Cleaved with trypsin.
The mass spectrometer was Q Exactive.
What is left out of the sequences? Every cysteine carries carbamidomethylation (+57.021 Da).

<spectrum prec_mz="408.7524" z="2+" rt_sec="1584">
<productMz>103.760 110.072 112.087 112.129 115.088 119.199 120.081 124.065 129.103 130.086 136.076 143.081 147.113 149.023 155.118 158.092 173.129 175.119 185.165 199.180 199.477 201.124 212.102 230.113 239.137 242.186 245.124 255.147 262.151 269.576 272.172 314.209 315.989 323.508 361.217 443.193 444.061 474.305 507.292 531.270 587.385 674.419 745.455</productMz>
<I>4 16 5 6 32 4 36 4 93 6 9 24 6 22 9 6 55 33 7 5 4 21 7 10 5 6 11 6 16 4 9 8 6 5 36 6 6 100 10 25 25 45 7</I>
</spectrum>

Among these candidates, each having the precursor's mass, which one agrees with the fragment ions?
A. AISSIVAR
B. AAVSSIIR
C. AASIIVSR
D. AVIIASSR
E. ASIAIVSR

(C)
Ion types: b and y; matched: 2 for A, 4 for B, 9 for C, 3 for D and 5 for E.

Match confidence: 99%
Fragment annotation:
112.087	immonium R-NH3
115.088	a2
143.081	b2
158.092	y1-NH3
173.129	SI-CO internal
175.119	y1
201.124	SI internal
212.102	b3-H2O
230.113	b3
245.124	y2-NH3
262.151	y2
314.209	SII internal
361.217	y3
474.305	y4
587.385	y5
674.419	y6
745.455	y7